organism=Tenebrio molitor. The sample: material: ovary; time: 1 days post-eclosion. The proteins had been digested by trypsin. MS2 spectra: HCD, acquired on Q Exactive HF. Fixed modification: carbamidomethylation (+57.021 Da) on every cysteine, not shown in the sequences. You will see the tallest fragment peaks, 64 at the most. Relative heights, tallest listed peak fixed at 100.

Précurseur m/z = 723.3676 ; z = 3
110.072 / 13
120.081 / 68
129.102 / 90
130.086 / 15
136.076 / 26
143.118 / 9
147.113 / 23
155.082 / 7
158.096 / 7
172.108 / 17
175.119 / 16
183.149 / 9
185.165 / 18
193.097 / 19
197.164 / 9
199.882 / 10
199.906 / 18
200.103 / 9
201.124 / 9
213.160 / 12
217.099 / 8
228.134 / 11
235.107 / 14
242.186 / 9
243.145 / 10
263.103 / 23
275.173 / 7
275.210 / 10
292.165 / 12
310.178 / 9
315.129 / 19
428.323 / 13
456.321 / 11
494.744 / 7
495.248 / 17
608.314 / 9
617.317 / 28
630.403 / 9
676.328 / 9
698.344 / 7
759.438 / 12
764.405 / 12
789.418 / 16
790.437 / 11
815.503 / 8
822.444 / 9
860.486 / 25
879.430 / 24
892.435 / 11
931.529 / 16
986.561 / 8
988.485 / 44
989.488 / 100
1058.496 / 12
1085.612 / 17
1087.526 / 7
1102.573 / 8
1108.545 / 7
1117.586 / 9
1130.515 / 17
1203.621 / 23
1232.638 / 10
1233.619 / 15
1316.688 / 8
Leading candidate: FDEGKVLFDGEATEQNIKK
P(correct): 0.99
Modifications: none
Chemical formula: C96H150N24O33
Error: +0.6 ppm
Intensity explained: 32%
Organism: Tenebrio molitor
Neutral mass: 2167.081 Da
Fragment assignments:
  129.102 y1-18
  120.081 imm(F)
  860.486 y7
  147.113 y1
  263.103 b2
  789.418 b7
  931.529 y8
  130.086 y1-17
  235.107 a2
  759.438 y6
  275.210 y2
  676.328 b6
  1117.586 y10
  630.403 y5
  1108.545 b10